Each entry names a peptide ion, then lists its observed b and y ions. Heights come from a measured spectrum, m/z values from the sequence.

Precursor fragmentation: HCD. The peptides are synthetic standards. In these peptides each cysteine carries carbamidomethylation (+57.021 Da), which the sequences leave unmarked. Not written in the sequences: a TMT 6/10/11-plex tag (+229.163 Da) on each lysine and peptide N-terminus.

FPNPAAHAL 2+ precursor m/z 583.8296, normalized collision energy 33
827.461 100 = b(6)
482.764 58 = b(7)++
588.334 44 = b(3)
340.198 37 = y(3)
518.282 32 = b(8)++
756.424 30 = b(5)
377.239 25 = b(1)
411.235 8 = y(4)
579.325 6 = y(6)
790.421 4 = y(8)
482.272 3 = y(5)
203.139 2 = y(2)
685.387 2 = b(4)

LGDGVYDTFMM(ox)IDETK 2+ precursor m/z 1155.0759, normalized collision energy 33
515.303 100 = b(3)
949.483 50 = b(7)
606.366 47 = y(3)
376.276 34 = y(1)
477.323 25 = y(2)
671.393 25 = b(5)
343.254 22 = b(1)
834.456 22 = b(6)
721.393 16 = y(4)
1050.531 12 = b(8)
572.324 9 = b(4)
1328.639 9 = b(10)
400.276 6 = b(2)
981.512 6 = y(6)
1197.599 6 = b(9)

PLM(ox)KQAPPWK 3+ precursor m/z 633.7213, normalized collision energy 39
756.461 100 = y(4)
659.408 53 = y(3)
376.276 44 = y(1)
378.734 38 = y(4)++
572.352 28 = b(6)++
536.833 23 = b(5)++
562.355 22 = y(2)
440.307 21 = b(2)
330.208 20 = y(3)++
827.498 16 = y(5)
656.911 8 = y(7)++
762.444 4 = b(9)++
472.804 3 = b(4)++
730.428 3 = y(8)++
955.556 3 = y(6)
327.223 2 = b(1)
587.342 2 = b(3)
620.878 2 = b(7)++
1072.659 2 = b(5)
1143.696 1 = b(6)

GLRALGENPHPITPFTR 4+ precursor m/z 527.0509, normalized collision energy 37
520.806 100 = b(8)++
463.785 34 = b(7)++
831.472 31 = y(7)
520.288 23 = y(4)
621.336 20 = y(5)
569.333 18 = b(9)++
416.240 14 = y(7)++
175.119 12 = y(1)
734.420 11 = y(6)
1040.605 10 = b(8)
637.862 5 = b(10)++
399.263 4 = b(6)++
926.562 4 = b(7)
278.692 3 = b(3)++
287.192 2 = b(1)
400.276 2 = b(2)
423.235 2 = y(3)
260.648 1 = y(4)++
276.167 1 = y(2)
370.753 1 = b(5)++
425.577 1 = b(10)+++

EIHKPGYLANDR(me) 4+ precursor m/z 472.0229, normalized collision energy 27
483.810 100 = b(4)++
460.235 51 = y(8)++
489.242 32 = y(4)
466.283 30 = b(8)+++
428.589 22 = b(7)+++
305.182 16 = b(3)++
322.876 16 = b(4)+++
374.234 14 = b(6)+++
602.326 14 = y(5)
418.204 11 = y(3)
919.463 10 = y(8)
189.135 8 = y(1)
638.864 8 = y(9)++
642.379 8 = b(7)++
822.410 8 = y(7)
359.213 6 = b(1)
489.962 5 = b(9)+++
566.319 4 = b(11)+++
765.389 4 = y(6)
355.227 3 = b(5)+++
509.626 3 = y(11)+++
560.848 3 = b(6)++
301.666 2 = y(5)++
609.356 2 = b(3)
698.921 2 = b(8)++
304.162 1 = y(2)